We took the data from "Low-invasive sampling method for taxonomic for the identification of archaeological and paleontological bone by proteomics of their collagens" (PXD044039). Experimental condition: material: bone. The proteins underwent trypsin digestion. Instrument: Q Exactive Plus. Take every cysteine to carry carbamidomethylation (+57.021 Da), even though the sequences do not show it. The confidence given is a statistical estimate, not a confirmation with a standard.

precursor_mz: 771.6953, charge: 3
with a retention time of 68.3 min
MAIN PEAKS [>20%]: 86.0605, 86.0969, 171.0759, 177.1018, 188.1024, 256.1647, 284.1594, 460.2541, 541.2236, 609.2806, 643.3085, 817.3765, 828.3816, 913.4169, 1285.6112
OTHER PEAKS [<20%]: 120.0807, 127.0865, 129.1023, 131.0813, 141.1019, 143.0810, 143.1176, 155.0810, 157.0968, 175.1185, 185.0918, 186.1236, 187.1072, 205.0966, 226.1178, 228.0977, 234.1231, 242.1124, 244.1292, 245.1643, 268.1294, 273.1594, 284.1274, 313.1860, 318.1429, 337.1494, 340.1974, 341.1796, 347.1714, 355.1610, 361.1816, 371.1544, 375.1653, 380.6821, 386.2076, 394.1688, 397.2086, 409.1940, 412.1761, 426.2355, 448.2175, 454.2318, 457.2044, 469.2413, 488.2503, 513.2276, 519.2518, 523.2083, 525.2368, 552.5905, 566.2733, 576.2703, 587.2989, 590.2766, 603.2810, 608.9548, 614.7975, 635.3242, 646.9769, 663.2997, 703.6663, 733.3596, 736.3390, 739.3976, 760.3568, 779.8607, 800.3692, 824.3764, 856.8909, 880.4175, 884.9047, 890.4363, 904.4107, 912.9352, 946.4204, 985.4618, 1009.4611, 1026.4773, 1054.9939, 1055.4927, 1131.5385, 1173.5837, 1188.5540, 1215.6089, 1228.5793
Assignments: {"175.1185": "y(1) +R", "361.1816": "y(3) +GE", "448.2175": "y(4) +S", "1131.5385": "y(11)", "566.2733": "y(11)(2+)", "1188.5540": "y(12) +G", "1285.6112": "y(13) +P", "643.3085": "y(13)(2+)", "736.3390": "y(15)(2+) +GE", "779.8607": "y(16)(2+) +S", "828.3816": "y(17)(2+) +P", "856.8909": "y(18)(2+) +G", "913.4169": "y(19)(2+) +P(+15.99)", "1054.9939": "y(22)(2+) +P(+15.99)GL", "703.6663": "y(22)(3+)", "205.0966": "b(2) +GF", "318.1429": "b(3) +P(+15.99)", "375.1653": "b(4) +G", "488.2503": "b(5) +L", "904.4107": "y(19)-18(2+)", "177.1018": "a(2)", "347.1714": "a(4)", "460.2541": "a(5)", "242.1124": "int(GPS)", "268.1294": "int(P(+15.99)GP)", "284.1594": "int(P(+15.99)GL)", "341.1796": "int(GLP(+15.99)G)", "355.1610": "int(P(+15.99)GPS)", "371.1544": "int(PSGE)", "397.2086": "int(P(+15.99)GLP(+15.99))", "454.2318": "int(P(+15.99)GLP(+15.99)G)", "541.2236": "int(P(+15.99)GPSGE)", "86.0969": "L/I immonium", "120.0807": "F immonium", "1055.4927": "y(22)(2+) iso1"}
Best match: GFP(+15.99)GLP(+15.99)GPSGEPGKQGP(+15.99)SGP(+15.99)SGER (about even, 60%) or GFP(+15.99)GLP(+15.99)GPSGEP(+15.99)GKQGP(+15.99)SGPSGER (less likely, 10%)
Observed mass: 2312.064 Da